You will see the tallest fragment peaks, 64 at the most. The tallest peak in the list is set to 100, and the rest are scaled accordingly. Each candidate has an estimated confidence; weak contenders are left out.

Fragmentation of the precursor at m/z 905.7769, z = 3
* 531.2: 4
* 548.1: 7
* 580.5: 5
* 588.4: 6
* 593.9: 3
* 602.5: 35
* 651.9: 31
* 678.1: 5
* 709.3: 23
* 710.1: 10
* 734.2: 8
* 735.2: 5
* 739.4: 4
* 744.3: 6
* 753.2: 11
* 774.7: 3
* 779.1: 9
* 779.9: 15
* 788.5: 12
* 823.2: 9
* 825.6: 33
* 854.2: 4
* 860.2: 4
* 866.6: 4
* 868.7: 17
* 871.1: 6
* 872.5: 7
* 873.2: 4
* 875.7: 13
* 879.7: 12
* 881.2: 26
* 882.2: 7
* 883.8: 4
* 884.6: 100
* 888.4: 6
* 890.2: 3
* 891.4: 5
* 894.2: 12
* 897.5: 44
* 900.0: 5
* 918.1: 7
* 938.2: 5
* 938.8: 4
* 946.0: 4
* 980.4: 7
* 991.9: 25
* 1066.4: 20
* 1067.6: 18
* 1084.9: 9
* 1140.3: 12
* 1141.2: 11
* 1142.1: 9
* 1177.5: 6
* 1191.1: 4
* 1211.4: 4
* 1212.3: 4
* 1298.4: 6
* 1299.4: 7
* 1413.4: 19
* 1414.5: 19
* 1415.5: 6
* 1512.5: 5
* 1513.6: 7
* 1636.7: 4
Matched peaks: 548.1: y5; 734.2: y6; 881.2: y7; 980.4: y8; 1140.3: y9; 1211.4: y10; 1298.4: y11; 1413.4: y12; 1512.5: y13; 825.6: y14^2; 946.0: y16^2; 531.2: b3; 678.1: b4; 1066.4: b7; 602.5: b8^2; 651.9: b9^2; 709.3: b10^2; 753.2: b11^2; 788.5: b12^2; 868.7: b13^2; 991.9: b15^2; 1084.9: b16^2; 735.2: y6 iso1; 882.2: y7 iso1; 1141.2: y9 iso1; 1212.3: y10 iso1; 1414.5: y12 iso1
Leading candidate: [TMT6plex]-TAEFFLQHVDSAC[Carbamidomethyl]VFWNASTR
Conf.: near certain, 99%
Other candidates: none in contention
Modifications: a TMT 6/10/11-plex tag on the N-terminus and carbamidomethylation on C13 | Elemental formula: C120[13C]4H180N31[15N]O35S | Calculated mass: 2714.3114 Da | Matched intensity: 49% | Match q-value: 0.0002 | Source protein: Delta-1-pyrroline-5-carboxylate synthase (Aldh18a1, Q9Z110) | Residues: 706-726 | Neutral mass: 2714.309 Da

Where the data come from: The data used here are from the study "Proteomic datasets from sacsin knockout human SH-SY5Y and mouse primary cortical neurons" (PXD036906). Material from Mus musculus was analysed. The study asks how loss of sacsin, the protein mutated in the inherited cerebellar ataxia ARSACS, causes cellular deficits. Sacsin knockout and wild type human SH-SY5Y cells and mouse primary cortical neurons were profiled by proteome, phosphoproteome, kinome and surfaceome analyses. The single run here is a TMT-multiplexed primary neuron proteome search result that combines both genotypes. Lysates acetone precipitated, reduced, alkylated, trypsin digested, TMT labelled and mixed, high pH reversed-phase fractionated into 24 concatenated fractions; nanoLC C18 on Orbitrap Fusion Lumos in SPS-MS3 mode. Digested with trypsin. The experiment used CID for fragmentation. Low-resolution MS/MS; allow 0.5 m/z on fragment masses.